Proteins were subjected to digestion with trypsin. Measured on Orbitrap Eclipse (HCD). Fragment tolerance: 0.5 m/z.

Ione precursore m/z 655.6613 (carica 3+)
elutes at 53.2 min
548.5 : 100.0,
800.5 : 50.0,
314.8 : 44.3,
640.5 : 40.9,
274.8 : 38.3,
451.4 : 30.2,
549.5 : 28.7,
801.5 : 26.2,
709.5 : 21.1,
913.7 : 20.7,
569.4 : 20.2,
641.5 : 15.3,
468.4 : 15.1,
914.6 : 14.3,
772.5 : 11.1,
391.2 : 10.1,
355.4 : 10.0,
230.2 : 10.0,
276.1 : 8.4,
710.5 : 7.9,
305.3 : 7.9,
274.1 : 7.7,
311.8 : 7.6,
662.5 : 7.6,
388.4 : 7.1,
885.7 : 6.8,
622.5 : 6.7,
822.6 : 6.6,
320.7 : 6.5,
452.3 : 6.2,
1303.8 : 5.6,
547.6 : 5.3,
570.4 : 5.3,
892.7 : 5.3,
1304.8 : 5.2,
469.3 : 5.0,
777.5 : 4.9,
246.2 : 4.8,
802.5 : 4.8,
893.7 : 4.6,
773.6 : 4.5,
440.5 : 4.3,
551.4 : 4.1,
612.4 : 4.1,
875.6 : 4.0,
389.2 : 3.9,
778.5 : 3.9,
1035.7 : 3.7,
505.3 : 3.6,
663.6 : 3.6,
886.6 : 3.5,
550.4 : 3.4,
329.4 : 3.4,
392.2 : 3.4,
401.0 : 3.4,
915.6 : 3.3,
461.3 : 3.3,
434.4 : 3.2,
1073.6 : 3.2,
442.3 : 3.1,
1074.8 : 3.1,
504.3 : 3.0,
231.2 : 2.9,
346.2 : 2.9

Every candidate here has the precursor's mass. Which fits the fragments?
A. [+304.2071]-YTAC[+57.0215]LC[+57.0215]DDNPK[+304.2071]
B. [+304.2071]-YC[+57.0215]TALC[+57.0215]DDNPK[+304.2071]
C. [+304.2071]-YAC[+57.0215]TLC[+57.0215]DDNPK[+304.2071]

Best fit: A
How many b and y ions match? 14 for A, 12 for B and 12 for C.

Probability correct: 99%
Identified fragments:
451.4  y1
548.5  y2
274.8  y2 2+
662.5  y3
777.5  y4
468.4  b1
569.4  b2
640.5  b3
800.5  b4
913.7  b5
1073.6  b6
709.5  b9 2+
434.4  y1-NH3
875.6  y5-NH3
551.4  b2-H2O
622.5  b3-H2O
440.5  a1
612.4  a3
772.5  a4
452.3  y1 M+1
469.3  b1 M+1
549.5  y2 M+1
570.4  b2 M+1
641.5  b3 M+1
801.5  b4 M+1
914.6  b5 M+1